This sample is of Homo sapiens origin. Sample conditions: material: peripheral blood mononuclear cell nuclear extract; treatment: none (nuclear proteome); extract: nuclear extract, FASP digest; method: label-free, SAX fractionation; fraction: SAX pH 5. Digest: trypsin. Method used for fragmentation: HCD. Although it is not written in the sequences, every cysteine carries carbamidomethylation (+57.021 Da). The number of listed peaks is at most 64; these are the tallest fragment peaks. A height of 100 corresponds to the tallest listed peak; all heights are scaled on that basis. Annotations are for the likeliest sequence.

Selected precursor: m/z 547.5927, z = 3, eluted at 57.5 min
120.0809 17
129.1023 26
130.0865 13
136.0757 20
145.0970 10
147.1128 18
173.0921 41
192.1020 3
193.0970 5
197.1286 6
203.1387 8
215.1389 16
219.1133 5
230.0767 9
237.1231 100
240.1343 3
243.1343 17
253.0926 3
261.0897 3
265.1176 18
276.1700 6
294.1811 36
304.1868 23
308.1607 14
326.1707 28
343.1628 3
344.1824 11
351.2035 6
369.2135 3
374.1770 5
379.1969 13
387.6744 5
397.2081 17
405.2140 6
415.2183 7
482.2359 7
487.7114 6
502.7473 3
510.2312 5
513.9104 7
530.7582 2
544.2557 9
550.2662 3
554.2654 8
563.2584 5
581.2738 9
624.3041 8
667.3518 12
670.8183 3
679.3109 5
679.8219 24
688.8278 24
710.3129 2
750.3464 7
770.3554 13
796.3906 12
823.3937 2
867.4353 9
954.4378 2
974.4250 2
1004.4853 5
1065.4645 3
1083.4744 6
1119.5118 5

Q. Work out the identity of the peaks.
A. [(120.0809, "immonium F"), (129.1023, "y1-H2O"), (130.0865, "y1-NH3"), (136.0757, "immonium Y"), (147.1128, "y1"), (215.1389, "EL-CO internal"), (237.1231, "a2"), (243.1343, "EL internal"), (253.0926, "DH internal"), (261.0897, "ME internal"), (265.1176, "b2"), (276.1700, "y2-H2O"), (294.1811, "y2"), (374.1770, "ELM internal"), (387.6744, "b6++"), (405.2140, "y3-H2O"), (487.7114, "b8++"), (502.7473, "y8++"), (510.2312, "EKDH internal"), (513.9104, "y12+++"), (544.2557, "b9++"), (554.2654, "y4"), (624.3041, "y10++"), (667.3518, "y5"), (679.8219, "y11-H2O++"), (688.8278, "y11++"), (770.3554, "y12++"), (796.3906, "y6"), (867.4353, "y7"), (974.4250, "b8"), (1004.4853, "y8"), (1119.5118, "y9")]

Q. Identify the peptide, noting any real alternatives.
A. TYEKDHAELMEFK
Estimated confidence: firm, 99%